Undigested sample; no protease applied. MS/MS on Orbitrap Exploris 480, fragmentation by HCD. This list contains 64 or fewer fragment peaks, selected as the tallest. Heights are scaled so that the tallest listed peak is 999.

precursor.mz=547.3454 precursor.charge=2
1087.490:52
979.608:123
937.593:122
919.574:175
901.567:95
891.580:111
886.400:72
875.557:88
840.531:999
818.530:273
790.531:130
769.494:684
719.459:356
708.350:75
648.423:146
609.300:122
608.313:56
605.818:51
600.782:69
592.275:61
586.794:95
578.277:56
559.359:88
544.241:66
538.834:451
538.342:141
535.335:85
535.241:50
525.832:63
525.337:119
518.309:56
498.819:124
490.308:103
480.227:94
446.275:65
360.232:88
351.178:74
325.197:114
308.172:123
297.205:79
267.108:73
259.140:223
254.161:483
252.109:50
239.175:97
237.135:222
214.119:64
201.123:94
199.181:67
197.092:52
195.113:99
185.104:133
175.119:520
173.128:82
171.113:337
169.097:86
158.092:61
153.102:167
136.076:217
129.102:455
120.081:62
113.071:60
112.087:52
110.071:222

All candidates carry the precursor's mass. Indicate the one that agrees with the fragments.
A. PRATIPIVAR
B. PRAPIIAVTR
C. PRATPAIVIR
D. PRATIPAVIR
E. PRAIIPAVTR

B fits best. Matched b and y ions stand at 7 for A, 14 for B, 7 for C, 7 for D and 12 for E.

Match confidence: 0.99
Ion assignments:
112.087	imm R-NH3
158.092	y1-NH3
169.097	int AP
171.113	int AV
173.128	int VT-CO
175.119	y1
201.123	int VT
237.135	b2-NH3
254.161	b2
259.140	y2-NH3
297.205	a3
308.172	b3-NH3
325.197	b3
360.232	b7 2+
446.275	y4
490.308	y9-NH3 2+
498.819	y9 2+
518.309	b5-NH3
535.335	b5
538.342	prec-H2O 2+
538.834	prec-NH3 2+
559.359	y5
648.423	b6
719.459	b7
769.494	y7
790.531	a8
818.530	b8
840.531	y8
891.580	a9
901.567	b9-H2O
919.574	b9
979.608	y9-NH3